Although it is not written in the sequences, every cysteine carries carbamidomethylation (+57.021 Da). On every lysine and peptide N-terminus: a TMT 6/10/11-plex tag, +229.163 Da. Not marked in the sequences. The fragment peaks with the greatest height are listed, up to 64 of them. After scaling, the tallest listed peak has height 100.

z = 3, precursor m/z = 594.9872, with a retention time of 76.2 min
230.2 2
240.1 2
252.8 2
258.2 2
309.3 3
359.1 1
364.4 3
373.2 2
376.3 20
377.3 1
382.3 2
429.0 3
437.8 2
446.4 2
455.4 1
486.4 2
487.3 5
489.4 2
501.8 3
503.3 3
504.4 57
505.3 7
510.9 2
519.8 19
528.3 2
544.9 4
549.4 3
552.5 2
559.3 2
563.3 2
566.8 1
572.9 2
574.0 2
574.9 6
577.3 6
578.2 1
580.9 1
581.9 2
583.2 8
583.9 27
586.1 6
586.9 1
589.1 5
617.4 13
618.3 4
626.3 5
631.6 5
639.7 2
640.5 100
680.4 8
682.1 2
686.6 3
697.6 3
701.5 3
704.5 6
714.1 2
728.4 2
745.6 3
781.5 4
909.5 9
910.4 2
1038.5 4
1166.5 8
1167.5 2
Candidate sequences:
1. STMMTQEQIQK [99%]
PTMs: only the fixed ones
Elemental formula: C69[13C]8H133N17[15N]2O24S2
Monoisotopic mass: 1781.9421 Da
Error: -1.3 ppm
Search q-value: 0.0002
Precursor neutral mass: 1781.940 Da
Assignments:
- y1, 376.3
- y2, 504.4
- y2++, 252.8
- y3, 617.4
- y3++, 309.3
- y4, 745.6
- y6++, 501.8
- b3, 549.4
- b4, 680.4
- b5, 781.5
- b6, 909.5
- b7, 1038.5
- b7++, 519.8
- b8, 1166.5
- b8++, 583.9
- b9++, 640.5
- b10++, 704.5
- y2-H2O, 486.4
- y2-NH3, 487.3
- b7-H2O++, 510.9
- b8-H2O++, 574.9
- y1 isotope, 377.3
- y2 isotope, 505.3
- y3 isotope, 618.3
- b6 isotope, 910.4
- b8 isotope, 1167.5

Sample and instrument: Origin (species): Homo sapiens. Digestion was done with trypsin. Fragmentation was carried out by CID, with Orbitrap Fusion Lumos as the instrument. Expect fragment mass errors of up to 0.5 m/z.